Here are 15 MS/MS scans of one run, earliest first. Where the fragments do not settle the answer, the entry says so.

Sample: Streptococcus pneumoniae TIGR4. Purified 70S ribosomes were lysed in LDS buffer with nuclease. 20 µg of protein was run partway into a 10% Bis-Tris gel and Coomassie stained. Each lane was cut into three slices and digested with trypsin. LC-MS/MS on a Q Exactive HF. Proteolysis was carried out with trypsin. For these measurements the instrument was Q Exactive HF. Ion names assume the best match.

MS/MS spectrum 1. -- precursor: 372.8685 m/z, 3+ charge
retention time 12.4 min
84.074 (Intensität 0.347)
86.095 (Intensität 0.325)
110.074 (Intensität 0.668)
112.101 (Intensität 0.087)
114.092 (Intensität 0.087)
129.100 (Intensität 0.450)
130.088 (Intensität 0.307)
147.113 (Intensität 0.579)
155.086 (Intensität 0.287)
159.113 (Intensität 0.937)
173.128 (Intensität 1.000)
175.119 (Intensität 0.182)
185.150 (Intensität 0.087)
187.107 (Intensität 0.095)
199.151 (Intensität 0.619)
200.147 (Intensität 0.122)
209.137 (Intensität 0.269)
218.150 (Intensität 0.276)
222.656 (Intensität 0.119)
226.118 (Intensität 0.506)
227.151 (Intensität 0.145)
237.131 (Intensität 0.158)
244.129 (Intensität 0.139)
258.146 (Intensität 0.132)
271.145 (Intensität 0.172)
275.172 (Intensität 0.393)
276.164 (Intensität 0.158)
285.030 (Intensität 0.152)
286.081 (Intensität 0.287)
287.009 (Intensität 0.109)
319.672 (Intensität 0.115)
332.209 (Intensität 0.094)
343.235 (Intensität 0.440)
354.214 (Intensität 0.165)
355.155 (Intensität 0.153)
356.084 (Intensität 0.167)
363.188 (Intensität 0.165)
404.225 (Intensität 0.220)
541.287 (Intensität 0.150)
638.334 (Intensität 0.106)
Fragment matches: 175.119 (y1) | 276.164 (y2) | 404.225 (y3) | 541.287 (y4) | 271.145 (y4++) | 638.334 (y5) | 319.672 (y5++) | 237.131 (b2) | 332.209 (b3-H2O) | 209.137 (a2) | 86.095 (imm(L/I)) | 110.074 (imm(H))
Possible peptides: {"HVLEPHQTR": "99%"}
Calculated monoisotopic mass: 1115.5836 Da

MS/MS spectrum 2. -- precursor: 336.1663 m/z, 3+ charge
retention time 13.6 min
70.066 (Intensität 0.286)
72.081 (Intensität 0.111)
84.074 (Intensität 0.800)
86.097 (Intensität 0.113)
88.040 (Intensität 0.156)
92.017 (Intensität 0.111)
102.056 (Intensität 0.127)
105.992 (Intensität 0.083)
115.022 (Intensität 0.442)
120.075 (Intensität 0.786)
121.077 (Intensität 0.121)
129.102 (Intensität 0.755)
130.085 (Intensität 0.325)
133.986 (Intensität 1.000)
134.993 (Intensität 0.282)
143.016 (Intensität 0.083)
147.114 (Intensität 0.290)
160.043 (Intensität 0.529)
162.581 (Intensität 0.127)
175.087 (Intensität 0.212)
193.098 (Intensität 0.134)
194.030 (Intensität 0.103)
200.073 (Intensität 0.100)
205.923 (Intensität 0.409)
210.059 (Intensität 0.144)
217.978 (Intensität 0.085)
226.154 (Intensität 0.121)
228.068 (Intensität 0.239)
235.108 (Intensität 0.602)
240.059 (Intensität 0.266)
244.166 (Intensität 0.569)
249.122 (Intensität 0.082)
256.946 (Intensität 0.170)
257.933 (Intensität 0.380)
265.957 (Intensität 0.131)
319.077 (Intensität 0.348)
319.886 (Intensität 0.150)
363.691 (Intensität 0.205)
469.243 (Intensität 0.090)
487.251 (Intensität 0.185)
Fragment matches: 147.114 (y1) | 244.166 (y2) | 487.251 (y4) | 129.102 (y1-H2O) | 130.085 (y1-NH3) | 226.154 (y2-H2O) | 469.243 (y4-H2O) | 363.691 (y6-H2O++) | 88.040 (a1) | 235.108 (a2) | 70.066 (imm(P)) | 102.056 (imm(E))
Possible peptides: {"DFEKENPK": "90%"}
Calculated monoisotopic mass: 1005.4767 Da

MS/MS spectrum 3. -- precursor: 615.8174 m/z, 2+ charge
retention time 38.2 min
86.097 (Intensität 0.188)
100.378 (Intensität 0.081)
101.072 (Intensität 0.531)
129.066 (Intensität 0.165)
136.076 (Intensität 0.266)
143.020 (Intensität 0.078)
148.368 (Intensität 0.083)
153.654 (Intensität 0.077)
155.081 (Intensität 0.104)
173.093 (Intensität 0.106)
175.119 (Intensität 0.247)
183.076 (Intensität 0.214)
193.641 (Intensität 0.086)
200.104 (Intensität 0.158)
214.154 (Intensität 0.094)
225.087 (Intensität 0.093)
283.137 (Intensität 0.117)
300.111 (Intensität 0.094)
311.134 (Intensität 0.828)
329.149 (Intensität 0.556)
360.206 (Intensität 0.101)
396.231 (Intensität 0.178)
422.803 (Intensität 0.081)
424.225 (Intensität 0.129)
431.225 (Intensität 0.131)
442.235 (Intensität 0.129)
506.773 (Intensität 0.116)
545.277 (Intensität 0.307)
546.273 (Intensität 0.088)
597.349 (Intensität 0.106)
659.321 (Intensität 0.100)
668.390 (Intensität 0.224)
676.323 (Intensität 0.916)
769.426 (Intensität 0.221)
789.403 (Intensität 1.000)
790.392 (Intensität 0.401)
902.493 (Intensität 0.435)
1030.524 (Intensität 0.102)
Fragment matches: 175.119 (y1) | 360.206 (y3) | 545.277 (y5) | 676.323 (y6) | 789.403 (y7) | 902.493 (y8) | 329.149 (b3) | 442.235 (b4) | 183.076 (b2-H2O) | 311.134 (b3-H2O) | 424.225 (b4-H2O) | 173.093 (a2) | 129.066 (internal AG) | 200.104 (internal AQ) | 86.097 (imm(L/I)) | 101.072 (imm(Q))
Possible peptides: {"EAQIIMNAGQR": "99%"}
Calculated monoisotopic mass: 1229.6187 Da

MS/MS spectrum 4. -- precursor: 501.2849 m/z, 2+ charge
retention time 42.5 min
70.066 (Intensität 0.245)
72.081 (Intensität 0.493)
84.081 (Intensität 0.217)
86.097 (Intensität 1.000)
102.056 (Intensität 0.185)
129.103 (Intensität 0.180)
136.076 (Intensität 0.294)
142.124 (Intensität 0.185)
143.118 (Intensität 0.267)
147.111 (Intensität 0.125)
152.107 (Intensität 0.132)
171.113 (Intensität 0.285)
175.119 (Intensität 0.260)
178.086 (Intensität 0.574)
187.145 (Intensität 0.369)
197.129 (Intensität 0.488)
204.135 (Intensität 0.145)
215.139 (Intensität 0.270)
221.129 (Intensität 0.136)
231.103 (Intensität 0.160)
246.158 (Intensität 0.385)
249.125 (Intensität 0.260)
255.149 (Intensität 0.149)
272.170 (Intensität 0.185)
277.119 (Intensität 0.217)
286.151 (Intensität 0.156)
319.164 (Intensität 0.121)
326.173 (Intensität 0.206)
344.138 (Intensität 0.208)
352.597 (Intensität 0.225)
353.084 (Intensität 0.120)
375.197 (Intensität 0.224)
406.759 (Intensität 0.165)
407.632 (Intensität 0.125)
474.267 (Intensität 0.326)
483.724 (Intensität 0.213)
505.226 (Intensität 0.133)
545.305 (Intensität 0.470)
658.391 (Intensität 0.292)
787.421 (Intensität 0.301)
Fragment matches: 175.119 (y1) | 246.158 (y2) | 375.197 (y3) | 474.267 (y4) | 545.305 (y5) | 658.391 (y6) | 787.421 (y7) | 215.139 (b2) | 197.129 (b2-H2O) | 326.173 (b3-H2O) | 187.145 (a2) | 143.118 (internal AV-CO) | 171.113 (internal AV) | 72.081 (imm(V)) | 86.097 (imm(L/I)) | 102.056 (imm(E))
Possible peptides: {"LTELAVEAR": "99%"}
Calculated monoisotopic mass: 1000.5553 Da

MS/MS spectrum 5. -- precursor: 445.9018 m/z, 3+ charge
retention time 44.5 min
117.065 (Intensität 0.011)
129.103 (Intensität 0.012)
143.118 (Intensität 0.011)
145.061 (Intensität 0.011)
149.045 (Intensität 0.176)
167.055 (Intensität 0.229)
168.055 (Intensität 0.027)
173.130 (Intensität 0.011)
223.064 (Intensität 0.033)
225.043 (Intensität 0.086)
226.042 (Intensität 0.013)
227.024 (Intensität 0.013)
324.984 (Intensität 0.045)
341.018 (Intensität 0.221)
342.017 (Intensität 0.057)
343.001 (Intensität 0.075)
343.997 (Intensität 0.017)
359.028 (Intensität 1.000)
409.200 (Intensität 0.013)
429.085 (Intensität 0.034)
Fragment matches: 145.061 (b2) | 129.103 (y1-H2O) | 117.065 (a2)
Possible peptides: {"SGEISYLRPDAK": "60%"}

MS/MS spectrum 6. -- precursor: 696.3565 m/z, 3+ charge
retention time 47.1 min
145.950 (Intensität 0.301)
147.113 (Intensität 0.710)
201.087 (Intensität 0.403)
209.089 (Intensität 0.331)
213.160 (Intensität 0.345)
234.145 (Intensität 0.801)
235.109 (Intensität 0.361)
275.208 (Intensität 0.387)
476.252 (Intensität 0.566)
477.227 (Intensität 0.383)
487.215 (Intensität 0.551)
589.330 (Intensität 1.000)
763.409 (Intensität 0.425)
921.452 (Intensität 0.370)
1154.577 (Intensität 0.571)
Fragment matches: 147.113 (y1) | 234.145 (y2) | 589.330 (y6) | 487.215 (b4) | 201.087 (internal EA) | 213.160 (internal IV) | 235.109 (internal AY)
Possible peptides: {"NDKEAYIVTNNHVINGASK": "90%"}
Calculated monoisotopic mass: 2086.0443 Da

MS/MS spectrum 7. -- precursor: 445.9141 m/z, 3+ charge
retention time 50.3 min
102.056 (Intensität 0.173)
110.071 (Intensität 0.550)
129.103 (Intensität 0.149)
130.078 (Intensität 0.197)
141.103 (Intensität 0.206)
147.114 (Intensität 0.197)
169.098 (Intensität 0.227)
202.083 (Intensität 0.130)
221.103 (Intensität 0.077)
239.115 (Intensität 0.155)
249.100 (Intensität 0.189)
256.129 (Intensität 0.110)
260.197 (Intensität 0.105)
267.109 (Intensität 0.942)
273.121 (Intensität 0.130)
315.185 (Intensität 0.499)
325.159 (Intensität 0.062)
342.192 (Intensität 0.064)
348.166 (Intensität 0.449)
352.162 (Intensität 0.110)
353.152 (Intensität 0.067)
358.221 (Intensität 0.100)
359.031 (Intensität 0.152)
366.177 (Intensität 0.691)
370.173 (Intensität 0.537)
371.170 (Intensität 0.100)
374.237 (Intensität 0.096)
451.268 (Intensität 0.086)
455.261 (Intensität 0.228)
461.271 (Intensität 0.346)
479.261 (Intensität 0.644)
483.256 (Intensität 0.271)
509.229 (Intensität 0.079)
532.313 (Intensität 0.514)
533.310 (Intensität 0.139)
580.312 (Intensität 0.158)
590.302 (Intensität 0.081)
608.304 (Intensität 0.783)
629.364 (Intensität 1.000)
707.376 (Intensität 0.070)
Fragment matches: 147.114 (y1) | 260.197 (y2) | 374.237 (y3) | 461.271 (y4) | 532.313 (y5) | 629.364 (y6) | 315.185 (y6++) | 267.109 (b2) | 366.177 (b3) | 479.261 (b4) | 608.304 (b5) | 707.376 (b6) | 129.103 (y1-H2O) | 249.100 (b2-H2O) | 348.166 (b3-H2O) | 239.115 (a2) | 451.268 (a4) | 580.312 (a5) | 141.103 (internal PA-CO) | 169.098 (internal PA) | 202.083 (internal SN) | 256.129 (internal PAS) | 273.121 (internal ASN) | 370.173 (internal PASN) | 483.256 (internal PASNI) | 102.056 (imm(E)) | 110.071 (imm(H))
Possible peptides: {"HEVLEVPASNIK": "99%"}
Calculated monoisotopic mass: 1334.7194 Da

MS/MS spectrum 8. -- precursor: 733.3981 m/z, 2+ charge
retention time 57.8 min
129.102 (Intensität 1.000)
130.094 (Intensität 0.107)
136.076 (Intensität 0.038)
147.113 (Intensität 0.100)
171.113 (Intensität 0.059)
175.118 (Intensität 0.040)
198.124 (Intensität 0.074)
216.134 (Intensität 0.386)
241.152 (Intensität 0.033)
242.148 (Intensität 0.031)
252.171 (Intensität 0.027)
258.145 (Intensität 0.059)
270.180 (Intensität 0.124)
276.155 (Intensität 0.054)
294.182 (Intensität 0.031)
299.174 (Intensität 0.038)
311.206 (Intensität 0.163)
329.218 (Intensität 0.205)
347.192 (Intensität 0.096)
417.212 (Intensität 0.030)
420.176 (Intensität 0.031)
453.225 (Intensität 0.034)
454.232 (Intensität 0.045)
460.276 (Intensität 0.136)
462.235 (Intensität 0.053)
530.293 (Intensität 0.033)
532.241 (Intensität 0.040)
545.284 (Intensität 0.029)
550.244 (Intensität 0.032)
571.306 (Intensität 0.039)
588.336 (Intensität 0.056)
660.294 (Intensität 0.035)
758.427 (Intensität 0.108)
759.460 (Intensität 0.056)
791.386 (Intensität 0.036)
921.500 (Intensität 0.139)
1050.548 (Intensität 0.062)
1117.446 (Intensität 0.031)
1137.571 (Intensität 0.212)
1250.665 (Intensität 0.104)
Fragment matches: 147.113 (y1) | 276.155 (y2) | 347.192 (y3) | 460.276 (y4) | 588.336 (y5) | 758.427 (y7) | 921.500 (y8) | 1050.548 (y9) | 1137.571 (y10) | 1250.665 (y11) | 216.134 (b2) | 329.218 (b3) | 545.284 (b5) | 129.102 (y1-H2O) | 258.145 (y2-H2O) | 571.306 (y5-NH3) | 198.124 (b2-H2O) | 311.206 (b3-H2O) | 171.113 (internal GL) | 242.148 (internal LQ) | 462.235 (internal YGLQ) | 136.076 (imm(Y))
Possible peptides: {"SKLSEYGLQLAEK": "99%"}
Calculated monoisotopic mass: 1464.7824 Da

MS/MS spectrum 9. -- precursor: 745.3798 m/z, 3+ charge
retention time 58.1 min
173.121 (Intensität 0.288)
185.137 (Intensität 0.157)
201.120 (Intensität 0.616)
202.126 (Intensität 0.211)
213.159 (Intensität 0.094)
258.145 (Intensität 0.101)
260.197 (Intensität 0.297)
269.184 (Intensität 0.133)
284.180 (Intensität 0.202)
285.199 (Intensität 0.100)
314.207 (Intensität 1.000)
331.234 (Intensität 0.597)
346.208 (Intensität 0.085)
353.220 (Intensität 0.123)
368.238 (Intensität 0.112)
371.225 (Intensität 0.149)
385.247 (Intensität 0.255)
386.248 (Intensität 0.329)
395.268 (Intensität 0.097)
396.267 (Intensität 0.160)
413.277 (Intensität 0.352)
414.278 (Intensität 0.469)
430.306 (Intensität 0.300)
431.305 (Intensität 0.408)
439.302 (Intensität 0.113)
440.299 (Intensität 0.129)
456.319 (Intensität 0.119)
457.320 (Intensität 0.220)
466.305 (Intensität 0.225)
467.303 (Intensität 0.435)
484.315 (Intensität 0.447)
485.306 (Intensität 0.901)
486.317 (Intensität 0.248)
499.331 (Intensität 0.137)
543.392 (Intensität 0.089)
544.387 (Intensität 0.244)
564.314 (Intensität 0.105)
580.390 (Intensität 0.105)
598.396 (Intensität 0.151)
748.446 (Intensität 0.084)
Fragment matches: 346.208 (y3) | 564.314 (y5) | 748.446 (y7) | 258.145 (y2-NH3)
Possible peptides: {"EATTQEEKLEAQQALFAAQK": "60%"}

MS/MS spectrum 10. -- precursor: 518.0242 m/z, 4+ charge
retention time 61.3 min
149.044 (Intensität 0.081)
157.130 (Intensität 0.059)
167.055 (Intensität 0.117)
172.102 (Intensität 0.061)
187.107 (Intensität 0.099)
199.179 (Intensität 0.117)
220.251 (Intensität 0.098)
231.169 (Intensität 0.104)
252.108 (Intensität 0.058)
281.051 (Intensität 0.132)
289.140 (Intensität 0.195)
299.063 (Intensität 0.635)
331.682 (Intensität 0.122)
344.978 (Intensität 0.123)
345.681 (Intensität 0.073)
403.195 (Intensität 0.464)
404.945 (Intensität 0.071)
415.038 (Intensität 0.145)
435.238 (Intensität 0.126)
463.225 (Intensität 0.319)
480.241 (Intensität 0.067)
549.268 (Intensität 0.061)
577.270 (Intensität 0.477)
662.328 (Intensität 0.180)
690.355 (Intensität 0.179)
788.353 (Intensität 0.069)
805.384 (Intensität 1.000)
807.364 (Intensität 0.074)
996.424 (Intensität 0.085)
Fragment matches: 289.140 (y5++) | 690.355 (y6) | 345.681 (y6++)
Possible peptides: {"VIYTNGIEWRFLSLDDK": "60%"}

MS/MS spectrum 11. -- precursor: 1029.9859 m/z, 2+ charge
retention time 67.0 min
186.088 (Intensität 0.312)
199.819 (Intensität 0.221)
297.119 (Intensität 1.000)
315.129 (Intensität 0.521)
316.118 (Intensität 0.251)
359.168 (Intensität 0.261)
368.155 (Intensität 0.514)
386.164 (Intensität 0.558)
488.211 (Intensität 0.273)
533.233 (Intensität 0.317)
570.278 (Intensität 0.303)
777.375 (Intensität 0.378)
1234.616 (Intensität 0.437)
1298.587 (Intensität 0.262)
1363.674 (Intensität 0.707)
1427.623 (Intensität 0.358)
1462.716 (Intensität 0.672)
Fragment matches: 315.129 (b3) | 386.164 (b4) | 533.233 (b5) | 1363.674 (y11-CH4SO) | 297.119 (b3-H2O) | 368.155 (b4-H2O)
Possible peptides: {"EANAFVEYM[Oxidation]TRPEVMQK": "35%", "EANAFVEYMTRPEVM[Oxidation]QK": "25%"}
The doubt is over which residue is modified.

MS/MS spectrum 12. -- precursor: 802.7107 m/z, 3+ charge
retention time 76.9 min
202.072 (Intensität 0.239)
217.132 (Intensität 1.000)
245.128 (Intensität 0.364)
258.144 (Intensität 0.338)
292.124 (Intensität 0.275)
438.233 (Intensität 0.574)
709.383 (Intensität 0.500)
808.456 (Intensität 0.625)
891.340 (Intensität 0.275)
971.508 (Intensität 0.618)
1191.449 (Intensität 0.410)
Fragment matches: 438.233 (y3) | 709.383 (y6) | 808.456 (y7) | 971.508 (y8) | 258.144 (a3) | 217.132 (internal PF-CO) | 245.128 (internal PF)
Possible peptides: {"TPSFEVDDEGNPFYVATVYQK": "60%"}

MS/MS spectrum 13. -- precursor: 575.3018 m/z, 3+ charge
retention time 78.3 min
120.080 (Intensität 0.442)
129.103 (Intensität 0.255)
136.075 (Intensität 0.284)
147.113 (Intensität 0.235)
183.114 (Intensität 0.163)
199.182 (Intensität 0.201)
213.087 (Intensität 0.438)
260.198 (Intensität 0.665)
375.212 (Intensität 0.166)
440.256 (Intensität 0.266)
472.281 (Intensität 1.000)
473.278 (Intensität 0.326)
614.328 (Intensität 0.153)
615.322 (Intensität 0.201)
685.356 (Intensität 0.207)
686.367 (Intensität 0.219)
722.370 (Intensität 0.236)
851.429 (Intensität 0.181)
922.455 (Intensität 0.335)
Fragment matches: 147.113 (y1) | 260.198 (y2) | 472.281 (y4) | 722.370 (y6) | 851.429 (y7) | 922.455 (y8) | 129.103 (y1-H2O) | 614.328 (b6-H2O) | 615.322 (b6-NH3) | 685.356 (b7-H2O) | 213.087 (internal PD) | 120.080 (imm(F)) | 136.075 (imm(Y))
Possible peptides: {"QVSGIFAVAESYPDLK": "90%"}
Calculated monoisotopic mass: 1722.8829 Da

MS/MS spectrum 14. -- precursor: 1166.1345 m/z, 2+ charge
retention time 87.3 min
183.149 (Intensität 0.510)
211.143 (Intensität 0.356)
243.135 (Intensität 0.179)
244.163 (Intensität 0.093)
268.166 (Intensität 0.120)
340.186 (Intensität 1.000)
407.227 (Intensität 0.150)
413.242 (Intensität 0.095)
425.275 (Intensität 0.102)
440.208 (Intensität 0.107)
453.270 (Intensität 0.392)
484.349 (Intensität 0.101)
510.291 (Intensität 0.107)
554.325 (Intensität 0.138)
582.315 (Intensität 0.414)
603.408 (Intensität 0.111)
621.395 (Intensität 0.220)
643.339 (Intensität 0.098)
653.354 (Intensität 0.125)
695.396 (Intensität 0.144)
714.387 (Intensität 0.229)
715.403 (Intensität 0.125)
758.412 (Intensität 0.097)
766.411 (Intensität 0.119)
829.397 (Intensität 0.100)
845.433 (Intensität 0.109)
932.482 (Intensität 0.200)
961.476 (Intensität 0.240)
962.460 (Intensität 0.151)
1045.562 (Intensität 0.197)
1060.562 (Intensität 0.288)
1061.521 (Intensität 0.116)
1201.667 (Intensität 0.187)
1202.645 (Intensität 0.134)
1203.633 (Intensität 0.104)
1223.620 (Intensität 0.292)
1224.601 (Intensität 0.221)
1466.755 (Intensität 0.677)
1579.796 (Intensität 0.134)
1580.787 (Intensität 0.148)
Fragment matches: 244.163 (y2) | 407.227 (y3) | 714.387 (y6) | 1466.755 (y13) | 268.166 (b3) | 510.291 (b5)
Possible peptides: {"AVPIEIELPLNDVVDAHVYPK": "90%"}
Calculated monoisotopic mass: 2330.2522 Da

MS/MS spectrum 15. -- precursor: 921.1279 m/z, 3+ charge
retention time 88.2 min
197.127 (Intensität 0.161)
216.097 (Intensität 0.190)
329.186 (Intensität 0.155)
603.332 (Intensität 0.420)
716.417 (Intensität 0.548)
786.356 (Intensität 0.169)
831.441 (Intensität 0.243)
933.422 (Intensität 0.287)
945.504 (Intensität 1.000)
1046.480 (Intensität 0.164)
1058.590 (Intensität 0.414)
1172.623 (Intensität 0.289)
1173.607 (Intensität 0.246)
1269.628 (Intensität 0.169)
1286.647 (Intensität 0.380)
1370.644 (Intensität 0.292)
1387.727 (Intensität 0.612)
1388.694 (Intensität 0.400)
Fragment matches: 716.417 (y6) | 831.441 (y7) | 945.504 (y8) | 1058.590 (y9) | 1172.623 (y10) | 1286.647 (y11) | 1387.727 (y12) | 1046.480 (b10) | 1269.628 (y11-NH3) | 786.356 (b8-H2O) | 216.097 (internal TN)
Possible peptides: {"VLDM[Oxidation]QGGSEITNITNNLNDLSEVIR": "90%"}
Calculated monoisotopic mass: 2760.3600 Da